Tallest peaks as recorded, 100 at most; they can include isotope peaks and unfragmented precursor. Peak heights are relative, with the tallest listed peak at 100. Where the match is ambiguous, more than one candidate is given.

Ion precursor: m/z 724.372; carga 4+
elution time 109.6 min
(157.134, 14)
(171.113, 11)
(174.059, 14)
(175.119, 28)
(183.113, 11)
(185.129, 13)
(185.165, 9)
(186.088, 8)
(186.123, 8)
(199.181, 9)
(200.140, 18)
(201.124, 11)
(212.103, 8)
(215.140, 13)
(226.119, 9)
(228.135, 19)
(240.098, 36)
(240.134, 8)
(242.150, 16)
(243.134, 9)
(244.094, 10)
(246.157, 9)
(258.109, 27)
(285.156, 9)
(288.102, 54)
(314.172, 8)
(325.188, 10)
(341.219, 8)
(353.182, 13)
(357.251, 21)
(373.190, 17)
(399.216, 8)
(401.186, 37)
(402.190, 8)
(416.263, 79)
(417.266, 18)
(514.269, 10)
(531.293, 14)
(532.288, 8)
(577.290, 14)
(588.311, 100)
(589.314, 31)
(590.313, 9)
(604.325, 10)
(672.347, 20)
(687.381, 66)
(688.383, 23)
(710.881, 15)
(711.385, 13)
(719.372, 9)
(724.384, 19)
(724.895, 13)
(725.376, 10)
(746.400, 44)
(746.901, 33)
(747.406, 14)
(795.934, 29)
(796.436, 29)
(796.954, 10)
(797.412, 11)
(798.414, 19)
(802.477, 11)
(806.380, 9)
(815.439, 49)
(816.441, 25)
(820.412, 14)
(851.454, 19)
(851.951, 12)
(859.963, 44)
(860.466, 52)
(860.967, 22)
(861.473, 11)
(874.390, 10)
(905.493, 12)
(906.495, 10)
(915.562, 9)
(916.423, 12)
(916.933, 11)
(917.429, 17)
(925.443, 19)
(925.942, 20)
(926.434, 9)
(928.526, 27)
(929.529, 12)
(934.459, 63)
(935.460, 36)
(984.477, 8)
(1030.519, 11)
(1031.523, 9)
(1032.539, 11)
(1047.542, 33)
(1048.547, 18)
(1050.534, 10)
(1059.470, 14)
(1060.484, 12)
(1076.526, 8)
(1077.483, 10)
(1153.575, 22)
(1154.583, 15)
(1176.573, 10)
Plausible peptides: no peptide assigned
Observed mass: 2893.459 Da

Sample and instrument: Digest: trypsin. Measurements were performed with Q Exactive as the instrument.